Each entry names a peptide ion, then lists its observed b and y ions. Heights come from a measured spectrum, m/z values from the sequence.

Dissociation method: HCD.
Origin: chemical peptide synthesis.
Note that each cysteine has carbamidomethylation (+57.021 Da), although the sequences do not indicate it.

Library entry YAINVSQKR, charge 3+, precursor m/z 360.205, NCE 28
731.416,1000 "y6"
518.305,970 "y4"
458.272,667 "y8(2+)"
366.212,665 "y6(2+)"
422.754,578 "y7(2+)"
617.373,518 "y5"
235.108,172 "b2"
431.272,158 "y3"
175.119,150 "y1"
309.190,108 "y5(2+)"
303.214,76 "y2"
259.656,40 "y4(2+)"
462.235,30 "b4"
348.192,21 "b3"
844.500,10 "y7"
561.303,8 "b5"

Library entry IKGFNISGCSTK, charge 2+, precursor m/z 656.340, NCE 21
1070.494,1000 "y10"
599.798,465 "y11(2+)"
242.186,301 "b2"
639.277,255 "y6"
673.403,128 "b6"
866.404,119 "y8"
752.361,84 "y7"
1013.472,72 "y9"
552.245,68 "y5"
147.113,61 "y1"
1165.567,53 "b11"
560.319,51 "b5"
446.276,25 "b4"
1064.519,22 "b10"
299.208,18 "b3"
248.160,18 "y2"
760.435,16 "b7"
335.193,15 "y3"

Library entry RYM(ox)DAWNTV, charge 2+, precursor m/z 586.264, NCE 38
582.234,1000 "b4"
653.271,923 "b5"
219.134,380 "y2"
953.393,334 "b7"
839.350,290 "b6"
118.086,147 "y1"
467.207,86 "b3"

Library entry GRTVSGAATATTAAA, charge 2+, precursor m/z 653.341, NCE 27
436.733,1000 "b10(2+)"
161.092,899 "y2"
608.818,874 "b14(2+)"
573.299,870 "b13(2+)"
872.458,791 "b10"
1074.554,783 "b12"
973.506,705 "b11"
1145.591,652 "b13"
700.374,512 "b8"
537.781,344 "b12(2+)"
232.129,291 "y3"
434.225,287 "y5"
333.177,237 "y4"
505.262,173 "y6"
487.257,172 "b11(2+)"

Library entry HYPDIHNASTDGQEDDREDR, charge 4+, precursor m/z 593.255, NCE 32
804.330,1000 "y14(2+)"
301.130,990 "b2"
690.630,768 "y18(3+)"
560.237,539 "y9(2+)"
747.309,521 "y13(2+)"
711.790,458 "y12(2+)"
619.937,446 "y16(3+)"
582.242,432 "y15(3+)"
513.209,381 "b4"
626.293,329 "b5"
805.344,329 "y6"
345.662,326 "y5(2+)"
439.201,271 "b7(2+)"
382.180,226 "b6(2+)"
744.984,186 "y19(3+)"
175.119,184 "y1"
668.274,177 "y11(2+)"
290.146,138 "y2"
872.859,129 "y15(2+)"
288.148,127 "y4(2+)"
474.720,107 "b8(2+)"
403.175,69 "y6(2+)"
617.750,64 "y10(2+)"
658.279,57 "y17(3+)"
763.352,47 "b6"
575.290,41 "y4"
518.236,39 "b9(2+)"
690.317,38 "y5"
929.402,31 "y16(2+)"
986.915,26 "y17(2+)"
732.634,23 "b19(3+)"
694.291,13 "b18(3+)"
419.188,12 "y3"
840.848,11 "b15(2+)"

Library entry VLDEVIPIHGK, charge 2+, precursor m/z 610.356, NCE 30
551.330,1000 "y5"
1007.552,594 "y9"
664.414,396 "y6"
213.160,366 "b2"
457.229,323 "b4"
341.193,248 "y3"
556.298,205 "b5"
328.187,194 "b3"
763.482,190 "y7"
892.525,119 "y8"
504.280,118 "y9(2+)"
147.113,112 "y1"
204.134,110 "y2"
560.822,107 "y10(2+)"
1120.636,51 "y10"
669.382,44 "b6"
454.277,34 "y4"

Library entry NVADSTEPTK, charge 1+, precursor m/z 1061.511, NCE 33
345.213,1000 "y3"
662.336,282 "y6"
214.119,220 "b2"
400.183,201 "b4"
848.400,175 "y8"
474.256,141 "y4"
777.362,133 "y7"
248.160,128 "y2"
285.156,120 "b3"
575.304,119 "y5"
717.305,105 "b7"
147.113,95 "y1"
487.215,78 "b5"

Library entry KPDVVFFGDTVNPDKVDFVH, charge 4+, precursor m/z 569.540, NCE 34
156.077,1000 "y1"
686.387,394 "b6"
539.319,279 "b5"
721.849,146 "y13(2+)"
535.767,108 "y9(2+)"
478.745,106 "y8(2+)"
956.484,99 "y8"
440.250,96 "b4"
635.825,67 "y11(2+)"
693.338,58 "y12(2+)"
255.145,58 "y2"
795.383,55 "y14(2+)"
517.241,54 "y4"
585.301,52 "y10(2+)"
616.309,44 "y5"
226.155,40 "b2"
1070.526,36 "y9"
744.404,35 "y6"
402.214,28 "y3"
859.431,23 "y7"
341.182,21 "b3"
833.456,18 "b7"

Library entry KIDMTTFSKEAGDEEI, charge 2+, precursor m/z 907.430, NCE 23
841.883,1000 "b15(2+)"
777.361,308 "b14(2+)"
712.840,254 "b13(2+)"
837.417,170 "b7"
357.213,144 "b3"
890.410,111 "y8"
1181.587,109 "b10"
1124.511,105 "y10"
1052.544,103 "b9"
1252.624,98 "b11"
977.442,96 "y9"
589.301,96 "b5"
633.273,89 "y6"
488.254,80 "b4"
690.349,76 "b6"
1326.606,67 "y12"
1424.673,65 "b13"
242.186,64 "b2"
655.326,59 "b12(2+)"
132.102,46 "y1"

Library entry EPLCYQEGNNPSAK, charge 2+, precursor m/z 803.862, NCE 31
402.235,1000 "y4"
687.342,790 "y7"
816.385,679 "y8"
1107.506,662 "y10"
944.443,550 "y9"
554.257,346 "y10(2+)"
1267.537,327 "y11"
516.278,235 "y5"
218.150,197 "y2"
305.182,149 "y3"
739.341,136 "y13(2+)"
147.113,135 "y1"
630.321,113 "y6"
1380.621,109 "y12"
634.272,83 "y11(2+)"
227.103,82 "b2"
500.217,80 "b4"
663.281,50 "b5"
791.339,46 "b6"
920.382,28 "b7"
690.814,11 "y12(2+)"
1205.489,11 "b10"

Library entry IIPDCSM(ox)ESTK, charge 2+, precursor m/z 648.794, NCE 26
535.710,1000 "y9(2+)"
1070.413,267 "y9"
227.175,85 "b2"
973.360,32 "y8"
858.333,31 "y7"
962.396,22 "b8"
592.252,18 "y10(2+)"
698.303,8 "y6"
147.113,6 "y1"
335.193,5 "y3"
611.271,3 "y5"
248.160,2 "y2"
599.286,2 "b5"